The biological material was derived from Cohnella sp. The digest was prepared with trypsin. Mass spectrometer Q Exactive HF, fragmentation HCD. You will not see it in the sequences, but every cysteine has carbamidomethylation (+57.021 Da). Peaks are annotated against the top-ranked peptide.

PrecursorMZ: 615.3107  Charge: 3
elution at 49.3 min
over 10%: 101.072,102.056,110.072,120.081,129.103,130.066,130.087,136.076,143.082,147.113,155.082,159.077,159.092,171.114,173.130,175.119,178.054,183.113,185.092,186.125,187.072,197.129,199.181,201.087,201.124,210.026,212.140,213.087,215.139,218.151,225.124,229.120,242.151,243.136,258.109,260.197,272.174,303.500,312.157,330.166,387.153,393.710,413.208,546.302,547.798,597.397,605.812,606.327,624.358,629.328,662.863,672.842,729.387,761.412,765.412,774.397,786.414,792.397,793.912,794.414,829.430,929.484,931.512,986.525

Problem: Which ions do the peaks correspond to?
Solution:
  175.119 y1 +R
  624.358 y5
  761.412 y6 +H
  547.798 y9 2+ +YGL
  629.328 y10 2+ +Y
  672.842 y11 2+ +S
  729.387 y12 2+ +L
  793.912 y13 2+ +E
  829.430 y14 2+ +A
  187.072 b2 +DA
  258.109 b3 +A
  387.153 b4 +E
  159.077 a2
  312.157 int ELS-H2O
  330.166 int ELS
  101.072 Imm-Q
  102.056 Imm-E
  110.072 Imm-H
  136.076 Imm-Y
  794.414 y13 2+ iso1

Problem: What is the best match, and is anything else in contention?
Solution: DAAELSYYGLHALQHR
Conf.: 99%
Runners-up: none close

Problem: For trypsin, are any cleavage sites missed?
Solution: The peptide contains none.

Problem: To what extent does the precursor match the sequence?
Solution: The m/z should be 615.3077 in theory, so the error is +4.9 ppm.

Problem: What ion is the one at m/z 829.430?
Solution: The peak at m/z 829.430 is the ion y14 2+, which here means the last 14 residues (AELSYYGLHALQHR), charge 2+.

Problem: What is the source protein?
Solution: Amidophosphoribosyltransferase (purF, A0ABT6TMV6, Cohnella hashimotonis), residues 57 to 72.